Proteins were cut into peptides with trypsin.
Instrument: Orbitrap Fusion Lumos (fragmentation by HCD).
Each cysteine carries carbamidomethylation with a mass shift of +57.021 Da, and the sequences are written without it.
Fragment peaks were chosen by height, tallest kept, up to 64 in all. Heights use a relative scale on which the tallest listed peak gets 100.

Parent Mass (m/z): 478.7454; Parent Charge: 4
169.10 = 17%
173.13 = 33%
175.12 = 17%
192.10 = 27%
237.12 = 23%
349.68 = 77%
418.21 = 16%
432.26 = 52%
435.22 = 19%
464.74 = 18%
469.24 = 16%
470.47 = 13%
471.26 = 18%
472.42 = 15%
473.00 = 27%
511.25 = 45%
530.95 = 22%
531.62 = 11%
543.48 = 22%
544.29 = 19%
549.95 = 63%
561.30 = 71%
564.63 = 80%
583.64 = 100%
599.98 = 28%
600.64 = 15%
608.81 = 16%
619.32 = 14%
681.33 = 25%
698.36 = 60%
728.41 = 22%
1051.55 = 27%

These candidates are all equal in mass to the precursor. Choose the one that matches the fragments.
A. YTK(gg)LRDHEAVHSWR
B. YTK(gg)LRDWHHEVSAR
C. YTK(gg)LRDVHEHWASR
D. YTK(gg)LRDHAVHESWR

Select B (YTK(gg)LRDWHHEVSAR).

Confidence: confident
Peak assignments:
175.12,y1
432.26,y4
561.30,y5
698.36,y6
349.68,y6^2
418.21,y7^2
511.25,y8^2
469.24,y11^3
549.95,y12^3
583.64,y13^3
681.33,y6-17
237.12,a2